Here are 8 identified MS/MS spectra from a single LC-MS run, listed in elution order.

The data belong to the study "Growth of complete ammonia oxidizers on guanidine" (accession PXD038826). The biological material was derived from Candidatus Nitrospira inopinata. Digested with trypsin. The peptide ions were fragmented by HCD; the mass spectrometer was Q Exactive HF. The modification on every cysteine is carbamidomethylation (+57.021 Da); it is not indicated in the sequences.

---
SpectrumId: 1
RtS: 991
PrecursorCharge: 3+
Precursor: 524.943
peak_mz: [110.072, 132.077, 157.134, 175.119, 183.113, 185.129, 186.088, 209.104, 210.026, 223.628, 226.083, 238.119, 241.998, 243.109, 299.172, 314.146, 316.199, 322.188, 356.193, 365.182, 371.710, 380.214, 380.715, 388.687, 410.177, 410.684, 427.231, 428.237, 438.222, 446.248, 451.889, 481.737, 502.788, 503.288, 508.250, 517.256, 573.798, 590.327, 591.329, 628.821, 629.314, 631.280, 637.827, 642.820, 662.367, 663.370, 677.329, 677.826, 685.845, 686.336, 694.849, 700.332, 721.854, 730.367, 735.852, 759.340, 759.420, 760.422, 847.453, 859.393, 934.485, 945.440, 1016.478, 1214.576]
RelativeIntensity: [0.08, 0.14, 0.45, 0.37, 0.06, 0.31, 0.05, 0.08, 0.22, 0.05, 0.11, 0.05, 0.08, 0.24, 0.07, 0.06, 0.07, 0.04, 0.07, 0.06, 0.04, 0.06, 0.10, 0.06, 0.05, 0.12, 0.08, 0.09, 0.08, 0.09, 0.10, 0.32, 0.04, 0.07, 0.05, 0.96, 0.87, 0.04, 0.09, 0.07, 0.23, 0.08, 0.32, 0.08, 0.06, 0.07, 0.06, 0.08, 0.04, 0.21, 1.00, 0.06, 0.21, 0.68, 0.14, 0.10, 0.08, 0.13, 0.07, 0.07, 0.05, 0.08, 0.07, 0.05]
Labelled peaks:
175.119 y_1
446.248 y_3
223.628 y_3 2+
388.687 y_6 2+
438.222 y_7 2+
481.737 y_8 2+
517.256 y_9 2+
573.798 y_10 2+
637.827 y_11 2+
694.849 y_12 2+
730.367 y_13 2+
185.129 b_2
299.172 b_3
427.231 b_4
428.237 y_3-H2O
631.280 y_5-NH3
759.340 y_6-NH3
945.440 y_8-NH3
1016.478 y_9-NH3
508.250 y_9-H2O 2+
628.821 y_11-H2O 2+
629.314 y_11-NH3 2+
685.845 y_12-H2O 2+
686.336 y_12-NH3 2+
721.854 y_13-NH3 2+
157.134 a_2
186.088 internal AN
243.109 internal NQ
314.146 internal ANQ
356.193 internal NQL
Top candidate: LANQLASVQSDRDR
Confidence: 99%
Elemental formula: C63H109N23O24; Intensity explained: 73%; Cleavages seen: 10 of 13; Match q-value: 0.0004; Taxon: Candidatus Nitrospira

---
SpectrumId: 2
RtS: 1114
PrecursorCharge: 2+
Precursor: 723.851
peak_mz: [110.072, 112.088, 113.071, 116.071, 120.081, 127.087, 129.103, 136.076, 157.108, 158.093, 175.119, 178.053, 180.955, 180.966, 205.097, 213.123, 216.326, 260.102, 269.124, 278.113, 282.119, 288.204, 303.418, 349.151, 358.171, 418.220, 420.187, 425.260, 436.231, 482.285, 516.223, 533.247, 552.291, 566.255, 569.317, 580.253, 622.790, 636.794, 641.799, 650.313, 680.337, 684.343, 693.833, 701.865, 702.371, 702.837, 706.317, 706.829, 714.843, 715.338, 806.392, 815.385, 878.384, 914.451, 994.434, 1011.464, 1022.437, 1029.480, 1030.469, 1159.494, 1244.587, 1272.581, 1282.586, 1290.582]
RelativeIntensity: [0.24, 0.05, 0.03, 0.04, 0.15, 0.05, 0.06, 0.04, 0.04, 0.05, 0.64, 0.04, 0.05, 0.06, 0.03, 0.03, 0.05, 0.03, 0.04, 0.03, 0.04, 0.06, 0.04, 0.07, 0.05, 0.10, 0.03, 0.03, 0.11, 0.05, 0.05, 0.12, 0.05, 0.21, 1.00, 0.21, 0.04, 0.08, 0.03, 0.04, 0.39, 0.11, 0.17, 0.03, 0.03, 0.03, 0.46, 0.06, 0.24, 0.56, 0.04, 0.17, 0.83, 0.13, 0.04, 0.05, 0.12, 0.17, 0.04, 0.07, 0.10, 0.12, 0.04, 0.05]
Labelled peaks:
175.119 y_1
288.204 y_2
425.260 y_3
482.285 y_4
569.317 y_5
684.343 y_6
815.385 y_7
914.451 y_8
1029.480 y_9
650.313 y_12 2+
205.097 b_2
418.220 b_4
533.247 b_5
878.384 b_8
1022.437 b_10
1159.494 b_11
580.253 b_11 2+
1272.581 b_12
636.794 b_12 2+
157.108 y_1-H2O
158.093 y_1-NH3
552.291 y_5-NH3
1011.464 y_9-H2O
1282.586 y_12-NH3
641.799 y_12-NH3 2+
516.223 b_5-NH3
1244.587 a_12
714.843 precursor-H2O 2+
715.338 precursor-NH3 2+
282.119 internal SGH
110.072 Imm-H
112.088 Imm-R-NH3
120.081 Imm-F
Top candidate: FGGRDVMDSGHLR
Confidence: 99%
Elemental formula: C60H95N21O19S; Intensity explained: 70%; Cleavages seen: 11 of 12; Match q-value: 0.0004; Taxon: Candidatus Nitrospira

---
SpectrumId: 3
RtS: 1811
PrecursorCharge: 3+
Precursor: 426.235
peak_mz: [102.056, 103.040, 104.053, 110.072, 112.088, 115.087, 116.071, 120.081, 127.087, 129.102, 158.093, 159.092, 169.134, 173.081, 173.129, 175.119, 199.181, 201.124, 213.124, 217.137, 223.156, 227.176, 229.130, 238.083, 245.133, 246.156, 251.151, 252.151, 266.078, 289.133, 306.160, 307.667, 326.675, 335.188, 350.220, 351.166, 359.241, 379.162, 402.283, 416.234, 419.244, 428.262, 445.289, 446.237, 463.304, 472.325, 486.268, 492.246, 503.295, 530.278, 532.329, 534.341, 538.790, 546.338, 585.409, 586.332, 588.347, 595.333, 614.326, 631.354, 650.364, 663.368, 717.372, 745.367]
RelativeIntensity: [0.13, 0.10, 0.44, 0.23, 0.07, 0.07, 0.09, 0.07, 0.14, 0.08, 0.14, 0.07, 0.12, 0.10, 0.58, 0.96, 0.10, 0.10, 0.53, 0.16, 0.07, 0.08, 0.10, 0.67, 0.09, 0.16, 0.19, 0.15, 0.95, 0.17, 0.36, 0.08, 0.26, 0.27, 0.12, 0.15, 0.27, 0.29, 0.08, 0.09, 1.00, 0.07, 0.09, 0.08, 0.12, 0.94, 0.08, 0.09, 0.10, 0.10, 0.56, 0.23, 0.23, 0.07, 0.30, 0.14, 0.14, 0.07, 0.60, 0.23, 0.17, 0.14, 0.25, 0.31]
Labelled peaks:
175.119 y_1
306.160 y_2
419.244 y_3
532.329 y_4
663.368 y_5
538.790 y_8 2+
595.333 y_9 2+
201.124 b_2
486.268 b_4
614.326 b_5
307.667 b_5 2+
745.367 b_6
158.093 y_1-NH3
289.133 y_2-NH3
530.278 y_8-NH3 2+
586.332 y_9-H2O 2+
173.129 a_2
717.372 a_6
199.181 internal LL-CO
217.137 internal ML-CO
227.176 internal LL
245.133 internal ML
102.056 Imm-E
104.053 Imm-M
112.088 Imm-R-NH3
Top candidate: SLREQMLLMR
Confidence: 99%
Elemental formula: C53H97N17O15S2; Intensity explained: 46%; Cleavages seen: 8 of 9; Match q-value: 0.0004; Taxon: Candidatus Nitrospira

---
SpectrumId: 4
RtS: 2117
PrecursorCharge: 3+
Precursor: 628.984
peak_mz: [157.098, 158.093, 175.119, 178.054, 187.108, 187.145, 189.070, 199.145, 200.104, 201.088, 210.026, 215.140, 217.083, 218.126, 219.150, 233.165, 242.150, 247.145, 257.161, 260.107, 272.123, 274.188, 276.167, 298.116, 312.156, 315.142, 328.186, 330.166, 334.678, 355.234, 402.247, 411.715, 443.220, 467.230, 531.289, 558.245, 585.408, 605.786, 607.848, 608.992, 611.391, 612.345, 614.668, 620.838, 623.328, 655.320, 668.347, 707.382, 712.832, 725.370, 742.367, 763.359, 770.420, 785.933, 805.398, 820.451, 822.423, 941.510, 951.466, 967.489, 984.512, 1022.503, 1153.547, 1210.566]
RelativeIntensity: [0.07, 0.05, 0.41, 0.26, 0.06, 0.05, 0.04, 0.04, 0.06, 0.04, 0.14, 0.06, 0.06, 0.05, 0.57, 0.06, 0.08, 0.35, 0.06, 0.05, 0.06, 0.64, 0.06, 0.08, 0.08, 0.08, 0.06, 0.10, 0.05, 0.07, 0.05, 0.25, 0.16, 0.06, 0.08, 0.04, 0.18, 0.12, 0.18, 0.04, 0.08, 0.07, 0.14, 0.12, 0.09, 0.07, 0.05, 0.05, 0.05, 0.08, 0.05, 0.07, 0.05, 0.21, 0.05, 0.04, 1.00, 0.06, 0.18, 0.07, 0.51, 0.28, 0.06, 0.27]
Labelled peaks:
175.119 y_1
274.188 y_2
402.247 y_3
531.289 y_4
668.347 y_5
334.678 y_5 2+
725.370 y_6
822.423 y_7
411.715 y_7 2+
951.466 y_8
1022.503 y_9
1153.547 y_10
1210.566 y_11
605.786 y_11 2+
655.320 y_12 2+
712.832 y_13 2+
763.359 y_14 2+
247.145 b_2
158.093 y_1-NH3
257.161 y_2-NH3
805.398 y_7-NH3
467.230 y_8-H2O 2+
219.150 a_2
157.098 internal VG
187.145 internal LT-CO
189.070 internal GM
201.088 internal AE
215.140 internal LT
217.083 internal TD
260.107 internal GMA
272.123 internal DVG
312.156 internal LTD-H2O
330.166 internal LTD
Top candidate: VFLTDVGMAEPGHEQVR
Confidence: 99%
Elemental formula: C82H129N23O26S; Intensity explained: 63%; Cleavages seen: 15 of 16; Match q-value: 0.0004; Taxon: Candidatus Nitrospira

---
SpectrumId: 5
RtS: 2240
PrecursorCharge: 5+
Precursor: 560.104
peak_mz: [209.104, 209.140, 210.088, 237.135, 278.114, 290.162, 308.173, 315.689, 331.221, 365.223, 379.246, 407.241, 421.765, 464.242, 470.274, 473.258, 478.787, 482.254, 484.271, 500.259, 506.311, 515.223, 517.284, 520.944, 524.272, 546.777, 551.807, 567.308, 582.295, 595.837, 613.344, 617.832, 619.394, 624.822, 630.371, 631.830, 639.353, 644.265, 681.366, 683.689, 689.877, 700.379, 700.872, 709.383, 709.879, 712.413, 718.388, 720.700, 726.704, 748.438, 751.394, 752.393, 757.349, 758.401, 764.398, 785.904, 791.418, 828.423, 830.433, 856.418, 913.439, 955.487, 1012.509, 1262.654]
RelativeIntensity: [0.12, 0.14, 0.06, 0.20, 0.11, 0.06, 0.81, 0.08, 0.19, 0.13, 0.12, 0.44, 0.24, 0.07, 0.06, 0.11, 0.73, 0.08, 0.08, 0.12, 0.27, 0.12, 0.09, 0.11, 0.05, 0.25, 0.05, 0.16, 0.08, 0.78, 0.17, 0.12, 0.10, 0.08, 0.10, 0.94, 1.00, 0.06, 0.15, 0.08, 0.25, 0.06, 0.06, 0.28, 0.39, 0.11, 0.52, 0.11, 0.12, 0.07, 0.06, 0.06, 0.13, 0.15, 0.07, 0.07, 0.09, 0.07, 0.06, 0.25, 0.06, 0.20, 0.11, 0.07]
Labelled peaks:
331.221 y_2
517.284 y_4
630.371 y_5
315.689 y_5 2+
365.223 y_6 2+
421.765 y_7 2+
478.787 y_8 2+
595.837 y_10 2+
639.353 y_11 2+
689.877 y_12 2+
718.388 y_13 2+
683.689 y_19 3+
726.704 y_20 3+
764.398 y_21 3+
308.173 b_3
407.241 b_4
506.311 b_5
619.394 b_6
748.438 b_7
567.308 b_11 2+
1262.654 b_12
631.830 b_12 2+
681.366 b_13 2+
709.879 b_14 2+
500.259 y_4-NH3
613.344 y_5-NH3
712.413 y_6-NH3
470.274 y_8-NH3 2+
551.807 y_9-NH3 2+
709.383 y_13-H2O 2+
290.162 b_3-H2O
700.872 b_14-H2O 2+
751.394 b_15-H2O 2+
379.246 a_4
209.104 internal AH
209.140 internal HV-CO
237.135 internal HV
278.114 internal YN
Top candidate: VAHVVLEGRGDEVGTSAYNLVLGERR
Confidence: 99%
Elemental formula: C120H198N38O39; Intensity explained: 78%; Cleavages seen: 17 of 25; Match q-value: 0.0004; Taxon: Candidatus Nitrospira

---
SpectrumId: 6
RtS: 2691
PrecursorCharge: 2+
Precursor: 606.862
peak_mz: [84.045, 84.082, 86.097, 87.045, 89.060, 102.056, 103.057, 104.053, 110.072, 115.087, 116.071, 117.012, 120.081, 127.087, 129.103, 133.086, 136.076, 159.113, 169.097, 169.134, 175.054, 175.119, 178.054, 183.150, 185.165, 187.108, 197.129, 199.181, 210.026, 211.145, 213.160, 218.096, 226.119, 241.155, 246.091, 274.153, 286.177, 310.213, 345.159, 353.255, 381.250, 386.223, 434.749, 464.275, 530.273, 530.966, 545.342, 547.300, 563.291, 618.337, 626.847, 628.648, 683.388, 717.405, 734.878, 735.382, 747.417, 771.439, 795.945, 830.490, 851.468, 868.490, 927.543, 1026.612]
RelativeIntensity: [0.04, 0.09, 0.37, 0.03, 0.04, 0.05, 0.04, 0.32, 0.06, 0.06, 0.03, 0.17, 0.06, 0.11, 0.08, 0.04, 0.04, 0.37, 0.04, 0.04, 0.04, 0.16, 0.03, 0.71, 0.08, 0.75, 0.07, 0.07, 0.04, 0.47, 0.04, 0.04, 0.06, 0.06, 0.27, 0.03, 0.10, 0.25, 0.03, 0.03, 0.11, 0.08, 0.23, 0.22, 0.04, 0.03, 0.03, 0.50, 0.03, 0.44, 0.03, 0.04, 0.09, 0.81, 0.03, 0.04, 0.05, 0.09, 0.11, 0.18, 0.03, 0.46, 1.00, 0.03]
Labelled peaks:
175.119 y_1
547.300 y_5
618.337 y_6
717.405 y_7
830.490 y_8
927.543 y_9
464.275 y_9 2+
1026.612 y_10
187.108 b_2
286.177 b_3
530.273 y_5-NH3
169.097 b_2-H2O
159.113 a_2
169.134 internal VP-CO
183.150 internal PI-CO
185.165 internal IV-CO
197.129 internal VP
211.145 internal PI
213.160 internal IV
310.213 internal VPI
381.250 internal PIVA
86.097 Imm-L/I
120.081 Imm-F
Top candidate: SVVPIVAPFAGR
Confidence: 99%
Elemental formula: C57H93N15O14; Intensity explained: 67%; Cleavages seen: 7 of 11; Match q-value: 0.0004; Taxon: Candidatus Nitrospira

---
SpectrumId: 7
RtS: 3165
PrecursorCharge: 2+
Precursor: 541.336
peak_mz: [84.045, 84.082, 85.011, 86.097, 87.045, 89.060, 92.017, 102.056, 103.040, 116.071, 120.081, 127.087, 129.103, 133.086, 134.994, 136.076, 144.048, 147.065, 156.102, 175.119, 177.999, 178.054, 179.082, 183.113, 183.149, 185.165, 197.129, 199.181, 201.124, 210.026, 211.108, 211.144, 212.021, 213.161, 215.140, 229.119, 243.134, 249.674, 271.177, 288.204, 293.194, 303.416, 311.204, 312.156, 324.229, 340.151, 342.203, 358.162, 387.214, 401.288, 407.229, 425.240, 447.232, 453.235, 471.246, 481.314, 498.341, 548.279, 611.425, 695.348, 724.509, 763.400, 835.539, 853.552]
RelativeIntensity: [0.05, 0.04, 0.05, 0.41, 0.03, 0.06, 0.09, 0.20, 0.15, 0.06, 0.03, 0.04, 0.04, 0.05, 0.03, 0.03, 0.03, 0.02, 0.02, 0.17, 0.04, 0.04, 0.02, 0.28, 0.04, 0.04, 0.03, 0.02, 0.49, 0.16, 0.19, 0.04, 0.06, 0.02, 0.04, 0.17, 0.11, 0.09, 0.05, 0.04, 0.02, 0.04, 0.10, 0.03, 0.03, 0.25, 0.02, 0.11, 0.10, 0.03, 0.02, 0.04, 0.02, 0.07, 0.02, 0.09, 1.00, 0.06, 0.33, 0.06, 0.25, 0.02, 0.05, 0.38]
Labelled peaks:
175.119 y_1
288.204 y_2
401.288 y_3
498.341 y_4
249.674 y_4 2+
611.425 y_5
724.509 y_6
853.552 y_7
229.119 b_2
358.162 b_3
471.246 b_4
271.177 y_2-NH3
481.314 y_4-NH3
835.539 y_7-H2O
211.108 b_2-H2O
340.151 b_3-H2O
453.235 b_4-H2O
102.056 a_1
201.124 a_2
183.149 internal LP-CO
211.144 internal LP
215.140 internal EL-CO
243.134 internal EL
324.229 internal LLP
342.203 internal VEL
84.045 Imm-E-H2O
86.097 Imm-L/I
Top candidate: EVELLPILR
Confidence: 99%
Elemental formula: C50H88N12O14; Intensity explained: 70%; Cleavages seen: 7 of 8; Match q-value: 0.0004; Taxon: Candidatus Nitrospira

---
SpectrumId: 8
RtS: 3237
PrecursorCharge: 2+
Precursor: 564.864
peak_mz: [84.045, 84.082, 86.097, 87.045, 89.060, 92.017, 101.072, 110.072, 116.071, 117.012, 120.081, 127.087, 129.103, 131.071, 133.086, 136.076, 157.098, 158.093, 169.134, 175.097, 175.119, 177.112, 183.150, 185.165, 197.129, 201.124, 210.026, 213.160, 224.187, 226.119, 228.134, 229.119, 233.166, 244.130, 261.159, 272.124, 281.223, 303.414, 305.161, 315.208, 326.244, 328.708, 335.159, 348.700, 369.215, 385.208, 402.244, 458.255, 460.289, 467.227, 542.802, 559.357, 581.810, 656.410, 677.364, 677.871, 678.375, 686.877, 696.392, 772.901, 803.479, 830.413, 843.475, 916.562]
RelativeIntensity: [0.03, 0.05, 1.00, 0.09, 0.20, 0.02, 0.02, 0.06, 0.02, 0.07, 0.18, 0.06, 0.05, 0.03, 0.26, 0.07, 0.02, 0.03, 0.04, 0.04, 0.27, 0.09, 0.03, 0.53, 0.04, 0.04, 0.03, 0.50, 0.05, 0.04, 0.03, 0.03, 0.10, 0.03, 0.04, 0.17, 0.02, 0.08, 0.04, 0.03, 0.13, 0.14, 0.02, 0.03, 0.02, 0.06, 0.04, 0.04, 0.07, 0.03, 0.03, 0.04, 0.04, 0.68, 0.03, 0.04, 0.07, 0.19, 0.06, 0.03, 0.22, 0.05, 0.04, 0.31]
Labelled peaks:
175.119 y_1
460.289 y_4
559.357 y_5
656.410 y_6
328.708 y_6 2+
803.479 y_7
402.244 y_7 2+
916.562 y_8
213.160 b_2
326.244 b_3
158.093 y_1-NH3
185.165 a_2
169.134 internal PV-CO
197.129 internal PV
201.124 internal VT
233.166 internal LF-CO
261.159 internal LF
369.215 internal PVTA
86.097 Imm-L/I
120.081 Imm-F
Top candidate: LVLFPVTALR
Confidence: 99%
Elemental formula: C55H93N13O12; Intensity explained: 64%; Cleavages seen: 6 of 9; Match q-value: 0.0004; Taxon: Candidatus Nitrospira